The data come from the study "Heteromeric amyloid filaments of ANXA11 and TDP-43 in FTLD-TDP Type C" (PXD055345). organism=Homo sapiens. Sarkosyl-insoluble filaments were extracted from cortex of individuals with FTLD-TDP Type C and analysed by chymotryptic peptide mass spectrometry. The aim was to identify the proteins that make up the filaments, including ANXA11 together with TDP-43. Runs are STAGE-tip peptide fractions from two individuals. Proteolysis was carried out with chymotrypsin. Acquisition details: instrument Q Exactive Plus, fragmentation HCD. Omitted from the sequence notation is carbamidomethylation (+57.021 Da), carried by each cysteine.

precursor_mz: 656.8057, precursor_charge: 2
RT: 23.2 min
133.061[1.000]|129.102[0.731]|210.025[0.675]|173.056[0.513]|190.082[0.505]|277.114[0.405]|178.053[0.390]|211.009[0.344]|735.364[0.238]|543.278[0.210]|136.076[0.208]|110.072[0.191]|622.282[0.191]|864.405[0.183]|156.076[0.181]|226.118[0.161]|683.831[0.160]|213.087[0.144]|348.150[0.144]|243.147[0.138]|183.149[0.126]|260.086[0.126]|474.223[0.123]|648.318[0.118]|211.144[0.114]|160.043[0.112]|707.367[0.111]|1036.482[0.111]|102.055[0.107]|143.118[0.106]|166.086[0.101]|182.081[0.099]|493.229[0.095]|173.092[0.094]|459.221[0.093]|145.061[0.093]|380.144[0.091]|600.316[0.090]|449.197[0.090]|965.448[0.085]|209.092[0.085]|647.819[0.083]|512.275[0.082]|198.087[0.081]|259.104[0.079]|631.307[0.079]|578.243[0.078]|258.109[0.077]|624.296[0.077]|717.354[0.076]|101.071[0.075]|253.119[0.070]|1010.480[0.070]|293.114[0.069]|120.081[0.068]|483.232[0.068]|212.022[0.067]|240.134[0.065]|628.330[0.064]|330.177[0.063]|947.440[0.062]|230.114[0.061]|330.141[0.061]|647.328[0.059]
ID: NKSEYIETASGN
Assignment confidence: confident, 99%
Mods: none; Bonds covered: 10 of 11; Protein's organism: Homo sapiens; Observed mass: 1311.597 Da; Peptide ends: one end was not made by the enzyme
Interpreted peaks: 133.061 y(1); 190.082 y(2); 277.114 y(3); 348.150 y(4); 449.197 y(5); 578.243 y(6); 243.147 b(2); 330.177 b(3); 459.221 b(4); 622.282 b(5); 735.364 b(6); 864.405 b(7); 965.448 b(8); 483.232 b(8)++; 1036.482 b(9); 173.056 y(2)-NH3; 259.104 y(3)-H2O; 260.086 y(3)-NH3; 330.141 y(4)-H2O; 226.118 b(2)-NH3; 717.354 b(6)-H2O; 947.440 b(8)-H2O; 474.223 b(8)-H2O++; 707.367 a(6); 145.061 internal-SG; 173.092 internal-TA; 293.114 internal-EY; 380.144 internal-SEY; 493.229 internal-SEYI; 102.055 immonium E; 136.076 immonium Y